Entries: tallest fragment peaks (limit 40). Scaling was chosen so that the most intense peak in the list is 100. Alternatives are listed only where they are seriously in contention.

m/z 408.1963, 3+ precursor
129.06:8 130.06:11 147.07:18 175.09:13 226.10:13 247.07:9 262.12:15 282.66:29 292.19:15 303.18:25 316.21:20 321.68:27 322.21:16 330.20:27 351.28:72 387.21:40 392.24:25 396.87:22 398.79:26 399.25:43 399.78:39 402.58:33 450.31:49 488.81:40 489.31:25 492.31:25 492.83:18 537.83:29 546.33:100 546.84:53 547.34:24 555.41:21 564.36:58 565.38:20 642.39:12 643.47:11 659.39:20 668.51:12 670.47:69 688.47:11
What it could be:
- MDRQGANFQR, very strong, 99%
Chemical formula: C49H79N19O16S
Monoisotopic mass: 1221.5673 Da
Error: -0.2 ppm
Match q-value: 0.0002
Neutral mass: 1221.567 Da
Annotation: 175.09 [y1] | 247.07 [b2] | 282.66 [y4 2+] | 303.18 [y2] | 330.20 [b6 2+] | 387.21 [b7 2+] | 402.58 [p-H2O 3+] | 450.31 [y3] | 488.81 [y8 2+] | 546.33 [y9 2+ or y4-H2O] | 564.36 [y4] | 565.38 [y4 M+1] | 659.39 [b6]

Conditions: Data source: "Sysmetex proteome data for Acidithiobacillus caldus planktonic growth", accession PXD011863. Origin (species): Acidithiobacillus caldus. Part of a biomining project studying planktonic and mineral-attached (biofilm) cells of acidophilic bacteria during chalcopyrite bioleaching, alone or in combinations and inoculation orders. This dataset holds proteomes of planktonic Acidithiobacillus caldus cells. Experimental condition: material: planktonic cells. Proteolysis was carried out with trypsin. Analysis was carried out on LTQ Orbitrap Elite. Fragments were measured at unit resolution, so match them within 0.5 m/z.